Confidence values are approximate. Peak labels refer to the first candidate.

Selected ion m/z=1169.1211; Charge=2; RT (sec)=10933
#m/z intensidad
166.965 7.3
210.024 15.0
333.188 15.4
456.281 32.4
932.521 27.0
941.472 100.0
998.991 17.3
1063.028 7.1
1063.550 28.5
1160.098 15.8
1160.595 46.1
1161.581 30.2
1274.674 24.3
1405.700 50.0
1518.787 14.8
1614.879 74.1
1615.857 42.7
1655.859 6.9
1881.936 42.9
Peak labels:
y3 333.188
b4 456.281
b8 932.521
y17²⁺ 941.472
y18²⁺ 998.991
y19²⁺ 1063.028
b9 1063.550
p-H2O²⁺ 1160.098
p-NH3²⁺ 1160.595
y11 1161.581
y12 1274.674
y13 1405.700
y14 1518.787
y15 1655.859
y17 1881.936
Sequences that fit:
1) VLKDPEHLMLNSVSQLAEGTR	0.90
PTMs: none; Elemental formula: C100H169N29O33S; Calculated mass: 2336.2158 Da; Error: +5.1 ppm; Cleavages seen: 9 of 20; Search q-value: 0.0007; From protein: ATP-dependent DEAD-box RNA helicase require for 50S ribosomal subunit biogenesis (srmB, Q88ED3); Neutral mass: 2336.228 Da; Order not fixed by the main ion series: V1-L2, P5-E6, N11-E18, G19-R21

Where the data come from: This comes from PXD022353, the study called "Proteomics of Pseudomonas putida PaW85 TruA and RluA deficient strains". The sample comes from Pseudomonas putida KT2440. Sample details: strain: PaW85 (KT2440 isogenic); material: whole cells; genotype: rluA deletion; medium: M9 glucose + casamino acids; time: mid-log phase. Peptides were produced with trypsin as the protease. Run on LTQ Orbitrap XL.